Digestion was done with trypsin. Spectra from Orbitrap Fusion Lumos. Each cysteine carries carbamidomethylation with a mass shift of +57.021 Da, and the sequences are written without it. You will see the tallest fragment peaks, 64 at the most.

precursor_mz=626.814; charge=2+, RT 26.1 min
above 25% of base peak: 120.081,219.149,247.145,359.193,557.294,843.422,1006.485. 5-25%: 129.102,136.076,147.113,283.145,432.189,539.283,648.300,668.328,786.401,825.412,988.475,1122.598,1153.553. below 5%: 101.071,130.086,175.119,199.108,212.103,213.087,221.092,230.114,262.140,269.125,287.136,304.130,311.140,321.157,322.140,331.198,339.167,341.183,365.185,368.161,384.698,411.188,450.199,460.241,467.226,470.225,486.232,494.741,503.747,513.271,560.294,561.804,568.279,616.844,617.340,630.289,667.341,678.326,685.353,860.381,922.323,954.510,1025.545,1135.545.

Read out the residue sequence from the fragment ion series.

For the precursor at m/z 626.814 in charge state 2+, the neutral mass is 1251.613 Da.

We read the y series from the C-terminus, starting from water plus a proton (19.018):
y1 147.113: +128.095 = K
y2 262.140: +115.027 = D
y3 359.193: +97.053 = P
y4 460.241: +101.048 = T
y5 557.294: +97.053 = P
y6 685.353: +128.059 = Q
y7 786.401: +101.048 = T
y8 843.422: +57.021 = G
y9 1006.485: +163.063 = Y
y10 1153.553: +147.068 = F
From the last y ion to the whole peptide (MH+): 99.07 = V

b ladder (N-terminus first), start = proton (1.007):
b2 247.145: +246.138 = a gap (could be F + V, in either order)
b4 467.226: +220.081 = a gap (could be G + Y, in either order)
b5 568.279: +101.053 = T

Peptide matched to the spectrum: VFYGTQPTPDK, computed mass 1251.614 Da.

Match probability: 99%
Assigned peaks:
101.071: Q immonium
120.081: F immonium
129.102: y1-H2O
130.086: y1-NH3
136.076: Y immonium
147.113: y1
199.108: PT internal
212.103: TQ-H2O internal
213.087: PD internal
219.149: a2
221.092: YG internal
230.114: TQ internal
247.145: b2
262.140: y2
269.125: GTQ-H2O internal
283.145: FY-CO internal
287.136: GTQ internal
304.130: YGT-H2O internal
311.140: FY internal
322.140: YGT internal
341.183: y3-H2O
359.193: y3
368.161: FYG internal
384.698: y7-H2O 2+
411.188: PTPD internal
450.199: YGTQ internal
460.241: y4
467.226: b4
494.741: y9-H2O 2+
503.747: y9 2+
539.283: y5-H2O
557.294: y5
568.279: b5
667.341: y6-H2O
668.328: y6-NH3
678.326: b6-H2O
685.353: y6
786.401: y7
825.412: y8-H2O
843.422: y8
988.475: y9-H2O
1006.485: y9
1135.545: y10-H2O
1153.553: y10